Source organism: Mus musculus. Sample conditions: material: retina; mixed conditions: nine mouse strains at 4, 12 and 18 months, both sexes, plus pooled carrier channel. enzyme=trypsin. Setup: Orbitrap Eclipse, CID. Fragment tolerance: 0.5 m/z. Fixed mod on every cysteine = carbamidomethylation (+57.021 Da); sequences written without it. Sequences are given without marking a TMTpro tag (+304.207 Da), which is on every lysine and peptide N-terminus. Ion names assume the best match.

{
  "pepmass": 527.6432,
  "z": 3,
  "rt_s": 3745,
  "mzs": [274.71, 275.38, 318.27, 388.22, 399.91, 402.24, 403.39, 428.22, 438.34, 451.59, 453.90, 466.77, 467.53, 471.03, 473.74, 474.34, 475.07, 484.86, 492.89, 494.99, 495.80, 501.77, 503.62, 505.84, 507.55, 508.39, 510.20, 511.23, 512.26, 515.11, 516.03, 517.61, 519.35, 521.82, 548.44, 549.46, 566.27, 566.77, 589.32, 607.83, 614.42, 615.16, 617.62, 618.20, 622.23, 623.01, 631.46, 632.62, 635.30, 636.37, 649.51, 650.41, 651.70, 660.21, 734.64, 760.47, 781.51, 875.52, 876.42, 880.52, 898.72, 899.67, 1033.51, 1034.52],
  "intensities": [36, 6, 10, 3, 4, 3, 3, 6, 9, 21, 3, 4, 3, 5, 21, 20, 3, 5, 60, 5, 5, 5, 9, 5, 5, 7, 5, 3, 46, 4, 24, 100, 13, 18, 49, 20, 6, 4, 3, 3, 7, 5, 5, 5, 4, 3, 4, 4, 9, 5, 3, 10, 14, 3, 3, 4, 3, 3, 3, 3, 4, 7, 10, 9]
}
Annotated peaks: b7++ (517.61); y2 (548.44); y2++ (274.71); b6++ (473.74); y1 (451.59); y2 13C (549.46); prec-H2O+++ (521.82); b7 (1033.51); y3++ (318.27); y3 (635.30); b5++ (438.34); b3-NH3 (614.42); y3 13C (636.37); b3 (631.46); b4 (760.47); b5 (875.52)
What it could be:
1. NLVEDASPK	99%
Mods: only the fixed ones
Theoretical neutral mass: 1579.9067 Da
Precursor error: +0.7 ppm
Explained intensity: 47%
Cleavages seen: 6 of 8
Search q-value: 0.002
Protein match: A-kinase anchor protein SPHKAP (Sphkap, Q6NSW3)
Measured neutral mass: 1579.908 Da